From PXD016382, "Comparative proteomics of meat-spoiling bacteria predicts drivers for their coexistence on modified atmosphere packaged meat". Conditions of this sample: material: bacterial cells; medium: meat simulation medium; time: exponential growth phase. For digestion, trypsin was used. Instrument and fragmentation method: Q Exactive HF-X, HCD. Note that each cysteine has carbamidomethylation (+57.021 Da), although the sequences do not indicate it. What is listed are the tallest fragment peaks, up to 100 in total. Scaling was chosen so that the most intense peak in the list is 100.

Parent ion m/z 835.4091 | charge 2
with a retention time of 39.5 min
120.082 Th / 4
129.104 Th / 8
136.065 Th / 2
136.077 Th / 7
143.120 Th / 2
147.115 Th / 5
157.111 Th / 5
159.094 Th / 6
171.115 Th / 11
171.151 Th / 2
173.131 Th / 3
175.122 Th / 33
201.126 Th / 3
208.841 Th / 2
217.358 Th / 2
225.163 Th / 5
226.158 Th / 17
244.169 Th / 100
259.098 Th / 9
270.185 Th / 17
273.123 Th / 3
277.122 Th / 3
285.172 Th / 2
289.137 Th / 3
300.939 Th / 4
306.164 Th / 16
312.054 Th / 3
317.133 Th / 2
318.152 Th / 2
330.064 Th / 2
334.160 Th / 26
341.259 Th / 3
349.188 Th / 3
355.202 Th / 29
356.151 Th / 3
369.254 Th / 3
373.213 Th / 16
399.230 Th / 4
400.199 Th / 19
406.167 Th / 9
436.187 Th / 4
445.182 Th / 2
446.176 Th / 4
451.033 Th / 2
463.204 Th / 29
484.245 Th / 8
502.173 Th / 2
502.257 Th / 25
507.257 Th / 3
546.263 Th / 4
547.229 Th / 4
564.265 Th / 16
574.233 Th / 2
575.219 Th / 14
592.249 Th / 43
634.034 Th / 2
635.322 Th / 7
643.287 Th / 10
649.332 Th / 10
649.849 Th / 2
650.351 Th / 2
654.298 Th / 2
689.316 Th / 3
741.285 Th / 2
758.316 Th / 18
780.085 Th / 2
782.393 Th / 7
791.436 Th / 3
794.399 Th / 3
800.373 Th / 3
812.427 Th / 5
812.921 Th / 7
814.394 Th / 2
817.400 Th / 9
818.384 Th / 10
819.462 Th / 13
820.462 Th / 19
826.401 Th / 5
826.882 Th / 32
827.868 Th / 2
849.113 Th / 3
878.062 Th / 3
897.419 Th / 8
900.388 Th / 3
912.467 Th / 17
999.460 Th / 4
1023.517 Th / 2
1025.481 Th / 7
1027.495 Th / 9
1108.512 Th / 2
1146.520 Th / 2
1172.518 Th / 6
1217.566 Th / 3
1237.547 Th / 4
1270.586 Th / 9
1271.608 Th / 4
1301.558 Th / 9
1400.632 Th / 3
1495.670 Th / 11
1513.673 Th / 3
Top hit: VAVVEM(+15.99)QDFAGGTSSR
Confidence: 99%
Elemental formula: C69H112N20O26S | Error: +15.5 ppm | Intensity explained: 17% | Bonds covered: 11 of 15 | Observed mass: 1668.804 Da | Residues whose order the peaks leave open: V1-A2, A10-G11, G12-T13
Labelled peaks: 120.082 Imm-F; 143.120 a2; 157.111 y1-H2O; 171.115 b2; 175.122 y1; 270.185 b3; 341.259 a4; 349.188 y3; 369.254 b4; 399.230 internal AVVE; 507.257 y5; 635.322 y7; 782.393 y8; 826.401 p-H2O^2; 897.419 y9; 1025.481 y10; 1108.512 y11-CH4SO; 1146.520 b11-NH3; 1172.518 y11; 1301.558 y12; 1400.632 y13
Further peaks fit a co-eluting peptide: RQDQDDAAVFAYDR (2+), giving 285.172 b2; 400.199 b3; 643.287 b5; 758.316 b6; 900.388 b8; 912.467 y8; 999.460 b9; 1027.495 y9; 1217.566 b11; 1270.586 y11; 1495.670 b13; 1513.673 y13